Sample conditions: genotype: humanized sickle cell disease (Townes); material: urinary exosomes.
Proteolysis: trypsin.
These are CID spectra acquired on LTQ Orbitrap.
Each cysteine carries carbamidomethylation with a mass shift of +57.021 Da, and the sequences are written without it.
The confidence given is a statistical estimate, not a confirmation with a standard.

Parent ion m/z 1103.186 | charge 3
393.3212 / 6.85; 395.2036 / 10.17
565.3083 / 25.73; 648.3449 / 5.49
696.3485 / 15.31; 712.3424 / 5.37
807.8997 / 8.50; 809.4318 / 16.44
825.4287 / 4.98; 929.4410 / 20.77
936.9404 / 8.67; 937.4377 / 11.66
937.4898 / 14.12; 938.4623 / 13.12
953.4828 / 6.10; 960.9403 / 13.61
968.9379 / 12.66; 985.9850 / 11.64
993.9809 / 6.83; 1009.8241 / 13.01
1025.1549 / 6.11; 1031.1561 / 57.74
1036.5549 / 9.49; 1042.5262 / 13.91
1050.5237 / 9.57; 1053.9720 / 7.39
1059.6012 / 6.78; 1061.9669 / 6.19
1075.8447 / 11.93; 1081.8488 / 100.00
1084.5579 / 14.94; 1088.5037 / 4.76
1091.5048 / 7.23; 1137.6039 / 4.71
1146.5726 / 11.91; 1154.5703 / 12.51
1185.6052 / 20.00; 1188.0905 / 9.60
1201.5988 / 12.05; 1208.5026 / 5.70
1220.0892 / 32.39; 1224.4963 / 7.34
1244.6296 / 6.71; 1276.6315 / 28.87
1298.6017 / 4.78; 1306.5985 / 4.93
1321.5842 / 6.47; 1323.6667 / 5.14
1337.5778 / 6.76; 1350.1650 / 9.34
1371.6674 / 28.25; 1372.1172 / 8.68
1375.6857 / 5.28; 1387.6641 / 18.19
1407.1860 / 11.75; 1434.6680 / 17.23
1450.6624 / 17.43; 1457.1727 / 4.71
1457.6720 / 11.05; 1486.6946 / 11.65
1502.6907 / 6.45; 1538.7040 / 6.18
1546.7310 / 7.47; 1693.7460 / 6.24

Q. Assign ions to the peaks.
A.
- 395.2036: y3+ +YGR
- 565.3083: y5+ +GL
- 696.3485: y6+ +M
- 809.4318: y7+ +L
- 937.4898: y8+ +Q
- 1084.5579: y9+ +F
- 1185.6052: y10+ +T
- 1371.6674: y12+ +GE
- 1486.6946: y13+ +D
- 807.8997: y14++ +K
- 929.4410: y16++ +NE
- 985.9850: y17++ +I
- 1042.5262: y18++ +L
- 1146.5726: y20++ +AH
- 1220.0892: y21++ +M[+15.9949]
- 1276.6315: y22++ +L
- 1350.1650: y23++ +F
- 1407.1860: y24++ +N
- 1031.1561: y26+++ +YD
- 1224.4963: b10+
- 1337.5778: b11+ +L
- 1450.6624: b12+ +I
- 1693.7460: b14+ +NE
- 968.9379: b16++ +KD
- 1061.9669: b18++ +GE
- 1306.5985: b22++
- 1372.1172: b23++ +M
- 1457.1727: b25++ +GL
- 1538.7040: b26++ +Y
- 1188.0905: y21-CH4SO++
- 1244.6296: y22-CH4SO++
- 1081.8488: parent-CH4SO+++
- 1457.6720: b25++ isotope

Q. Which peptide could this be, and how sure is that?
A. TDYDNFLM[+15.9949]AHLINEKDGETFQLMGLYGR
Confidence: probable, 95%